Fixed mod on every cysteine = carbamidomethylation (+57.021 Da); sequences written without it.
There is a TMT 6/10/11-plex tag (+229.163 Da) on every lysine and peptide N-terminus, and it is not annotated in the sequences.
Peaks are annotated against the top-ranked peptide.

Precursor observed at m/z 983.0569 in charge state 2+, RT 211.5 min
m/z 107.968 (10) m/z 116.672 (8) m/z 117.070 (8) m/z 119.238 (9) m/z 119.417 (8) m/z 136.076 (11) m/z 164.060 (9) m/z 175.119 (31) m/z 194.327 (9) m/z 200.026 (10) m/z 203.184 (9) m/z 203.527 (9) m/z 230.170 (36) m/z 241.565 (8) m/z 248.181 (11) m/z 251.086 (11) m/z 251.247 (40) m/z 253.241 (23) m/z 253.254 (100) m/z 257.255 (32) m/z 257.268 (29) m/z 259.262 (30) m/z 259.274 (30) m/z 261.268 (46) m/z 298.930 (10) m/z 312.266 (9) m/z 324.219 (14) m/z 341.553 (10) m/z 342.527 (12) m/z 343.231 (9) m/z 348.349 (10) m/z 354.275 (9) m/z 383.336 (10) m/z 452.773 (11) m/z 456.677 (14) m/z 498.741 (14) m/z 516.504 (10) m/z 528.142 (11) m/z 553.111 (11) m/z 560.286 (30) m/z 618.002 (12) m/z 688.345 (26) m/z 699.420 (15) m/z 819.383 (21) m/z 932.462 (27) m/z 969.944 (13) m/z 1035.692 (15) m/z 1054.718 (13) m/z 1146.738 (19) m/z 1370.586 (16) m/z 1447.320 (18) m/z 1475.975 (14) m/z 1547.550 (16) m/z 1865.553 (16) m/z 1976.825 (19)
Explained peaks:
175.12	y1
560.29	b3
688.35	b4
819.38	b5
932.46	b6
136.08	imm. Y
230.17	cleaved tag
Best match: TNDQMLVVYLASLIR
Assignment confidence: 90%
Close rivals: n/a
Modifications: only the fixed ones; Chemical formula: C85[13C]4H150N21[15N]O25S; Calculated monoisotopic mass: 1964.0968 Da; Error: +1.3 ppm; Cleavages seen: 5 of 14; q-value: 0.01; Organism: Mytilus galloprovincialis; Neutral mass: 1964.099 Da; Order not shown by the fragments: T1-D3, V7-I14

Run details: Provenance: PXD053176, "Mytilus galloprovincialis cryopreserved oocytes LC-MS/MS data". Sampled organism(s): Mytilus galloprovincialis. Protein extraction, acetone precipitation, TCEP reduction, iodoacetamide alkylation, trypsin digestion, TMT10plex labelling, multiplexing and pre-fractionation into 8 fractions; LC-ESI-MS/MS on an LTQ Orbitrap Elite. The sample: material: oocytes; multiplexed conditions: seawater control, DMSO 1.5 M, ethylene glycol 1.5 M, each cryoprotectant with flash freezing or monitored slow freezing; fraction: 8. Peptides were produced with trypsin as the protease. Instrument: LTQ Orbitrap Elite.